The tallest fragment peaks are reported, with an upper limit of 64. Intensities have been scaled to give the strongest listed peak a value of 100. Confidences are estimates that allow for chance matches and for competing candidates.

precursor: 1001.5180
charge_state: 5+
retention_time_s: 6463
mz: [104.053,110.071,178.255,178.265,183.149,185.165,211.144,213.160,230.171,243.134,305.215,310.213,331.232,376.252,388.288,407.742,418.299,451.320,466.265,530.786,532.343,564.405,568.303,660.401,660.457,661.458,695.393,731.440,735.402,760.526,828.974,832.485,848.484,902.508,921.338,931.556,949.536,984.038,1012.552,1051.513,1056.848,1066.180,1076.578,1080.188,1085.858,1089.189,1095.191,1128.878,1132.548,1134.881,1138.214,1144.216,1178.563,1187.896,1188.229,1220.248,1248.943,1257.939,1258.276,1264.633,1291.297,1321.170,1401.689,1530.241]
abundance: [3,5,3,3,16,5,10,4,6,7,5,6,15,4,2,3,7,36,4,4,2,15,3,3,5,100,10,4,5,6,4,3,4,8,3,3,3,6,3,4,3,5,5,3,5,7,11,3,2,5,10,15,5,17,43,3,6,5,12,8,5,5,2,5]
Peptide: (tmtpro)-LNQATVTSNRPGLFYGQC(cam)SEIC(cam)GSNHSFMPIVLEMVPLK(tmtpro) [secure]
PTMs: a TMTpro tag on the N-terminus, carbamidomethylation on C18, carbamidomethylation on C22 and a TMTpro tag on K39 | Elemental formula: C208[13C]14H354N54[15N]4O64S4 | Monoisotopic mass: 5002.5463 Da | Matched intensity: 80% | Backbone bonds with an ion: 25 of 38 | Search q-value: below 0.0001 | Neutral mass: 5002.554 Da | Order taken from the database: T7-R10, P11-L13, C18-E20, C22-N25, V32-M35
What each peak is: y1 at 451.320, y2 at 564.405, y3 at 661.458, y3++ at 331.232, y4 at 760.526, b1 at 418.299, b2 at 532.343, b3 at 660.401, b4 at 731.440, b5 at 832.485, b6 at 931.556, b10++ at 695.393, b13++ at 828.974, b14++ at 902.508, b15++ at 984.038, b16++ at 1012.552, b17++ at 1076.578, b20++ at 1264.633, b21++ at 1321.170, b25++ at 1530.241, b26+++ at 1066.180, b27+++ at 1095.191, b28+++ at 1144.216, b29+++ at 1187.896, b30+++ at 1220.248, b31+++ at 1257.939, b11-NH3++ at 735.402, internal-PI-CO at 183.149, internal-IV-CO at 185.165, internal-PI at 211.144, internal-IV at 213.160, internal-EI at 243.134, internal-PIV at 310.213, M immonium at 104.053, H immonium at 110.071, whole tag at 305.215, b29+++ M+1 at 1188.229, b31+++ M+1 at 1258.276

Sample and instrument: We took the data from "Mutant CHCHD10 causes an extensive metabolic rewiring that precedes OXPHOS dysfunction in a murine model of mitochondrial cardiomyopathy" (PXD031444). Sample organism: Mus musculus. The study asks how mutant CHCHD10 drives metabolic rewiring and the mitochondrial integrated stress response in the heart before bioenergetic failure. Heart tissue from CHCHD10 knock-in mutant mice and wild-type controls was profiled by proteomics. Protease for the digest: trypsin. For these measurements the instrument was Orbitrap Fusion Lumos and fragmentation was done by HCD.